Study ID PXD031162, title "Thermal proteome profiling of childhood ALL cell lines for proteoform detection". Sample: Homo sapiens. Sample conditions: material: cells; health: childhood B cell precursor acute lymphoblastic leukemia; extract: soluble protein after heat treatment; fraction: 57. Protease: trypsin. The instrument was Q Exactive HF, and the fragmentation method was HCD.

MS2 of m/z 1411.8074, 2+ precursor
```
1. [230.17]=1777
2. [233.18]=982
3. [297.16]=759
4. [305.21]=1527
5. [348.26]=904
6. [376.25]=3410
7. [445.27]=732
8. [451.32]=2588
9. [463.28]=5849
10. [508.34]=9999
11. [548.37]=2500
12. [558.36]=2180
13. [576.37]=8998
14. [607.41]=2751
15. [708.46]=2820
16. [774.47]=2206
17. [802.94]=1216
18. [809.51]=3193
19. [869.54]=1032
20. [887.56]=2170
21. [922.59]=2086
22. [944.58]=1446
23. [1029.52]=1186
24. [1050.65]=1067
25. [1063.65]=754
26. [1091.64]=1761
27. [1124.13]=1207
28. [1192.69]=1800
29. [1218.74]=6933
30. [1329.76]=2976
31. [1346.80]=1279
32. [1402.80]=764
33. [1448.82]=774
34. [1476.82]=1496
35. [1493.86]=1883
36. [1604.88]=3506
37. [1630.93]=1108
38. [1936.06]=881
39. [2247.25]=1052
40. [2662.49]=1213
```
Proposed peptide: [TMTpro]-ASLPTLGFTHFQPAQLTTVGK[TMTpro], probability 99%
Calculated mass: 2821.5987 Da
Precursor error: +0.5 ppm
Share of listed intensity explained: 94%
Source protein: Adenylosuccinate lyase (ADSL, P30566)
Order taken from the database: P4-T5, P13-A14
Fragment ions:
451.32  y1
508.34  y2
607.41  y3
708.46  y4
809.51  y5
922.59  y6
1050.65  y7
1218.74  y9
1346.80  y10
1493.86  y11
1630.93  y12
1936.06  y15
2247.25  y18
1124.13  y18++
376.25  b1
463.28  b2
576.37  b3
774.47  b5
887.56  b6
944.58  b7
1091.64  b8
1192.69  b9
1329.76  b10
1476.82  b11
1604.88  b12
802.94  b12++
445.27  b2-H2O
558.36  b3-H2O
869.54  b6-H2O
348.26  a1
548.37  a3
1063.65  a8
1448.82  a11
1402.80  parent-H2O++
297.16  int QPA
305.21  whole tag